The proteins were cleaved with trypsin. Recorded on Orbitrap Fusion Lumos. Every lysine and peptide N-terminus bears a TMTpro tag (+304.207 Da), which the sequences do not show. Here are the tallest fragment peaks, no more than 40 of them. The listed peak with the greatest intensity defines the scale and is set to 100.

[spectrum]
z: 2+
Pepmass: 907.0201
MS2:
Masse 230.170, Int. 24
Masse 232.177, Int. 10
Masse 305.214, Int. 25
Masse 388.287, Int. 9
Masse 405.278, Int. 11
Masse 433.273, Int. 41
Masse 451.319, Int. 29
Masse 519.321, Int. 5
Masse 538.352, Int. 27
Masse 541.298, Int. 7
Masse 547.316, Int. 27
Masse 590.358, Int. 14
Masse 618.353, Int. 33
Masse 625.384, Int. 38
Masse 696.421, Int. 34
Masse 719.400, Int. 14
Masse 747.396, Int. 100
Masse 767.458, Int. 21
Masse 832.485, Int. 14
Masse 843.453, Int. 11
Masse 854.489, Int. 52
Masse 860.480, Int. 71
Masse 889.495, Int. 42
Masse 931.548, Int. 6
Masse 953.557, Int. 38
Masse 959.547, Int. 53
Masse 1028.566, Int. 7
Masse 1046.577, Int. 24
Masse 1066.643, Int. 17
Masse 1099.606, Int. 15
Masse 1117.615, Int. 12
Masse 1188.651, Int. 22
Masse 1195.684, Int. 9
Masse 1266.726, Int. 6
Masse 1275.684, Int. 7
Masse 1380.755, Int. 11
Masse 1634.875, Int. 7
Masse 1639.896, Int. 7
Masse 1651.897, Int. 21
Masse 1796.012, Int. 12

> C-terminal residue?
The residue is lysine (K).

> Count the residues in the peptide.
Residues: 12.

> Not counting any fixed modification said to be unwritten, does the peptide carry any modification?
No.

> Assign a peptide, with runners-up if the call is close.
QNAEIVSAASSK
Certainty: 99%

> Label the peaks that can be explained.
747.40 is b4, 860.48 is b5, 959.55 is b6, 854.49 is y6, 433.27 is b1, 625.38 is y3, 953.56 is y7, 696.42 is y4, 618.35 is b3, 451.32 is y1, 547.32 is b2, 538.35 is y2, 305.21 is tag ion, 1046.58 is b7, 1188.65 is b9, 767.46 is y5, 1066.64 is y8, 1099.61 is b8-H2O, 719.40 is a4, 590.36 is a3, 832.49 is a5, 1117.62 is b8, 843.45 is b5-NH3, 1380.76 is y11, 405.28 is a1, 1195.68 is y9, 1275.68 is b10, 1028.57 is b7-H2O, 1266.73 is y10, 931.55 is a6, 519.32 is a2

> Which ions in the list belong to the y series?
y1, y2, y3, y4, y5, y6, y7, y8, y9, y10 and y11.

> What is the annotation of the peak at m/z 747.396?
The m/z 747.396 peak is b4, meaning the first 4 residues (QNAE), charge 1+.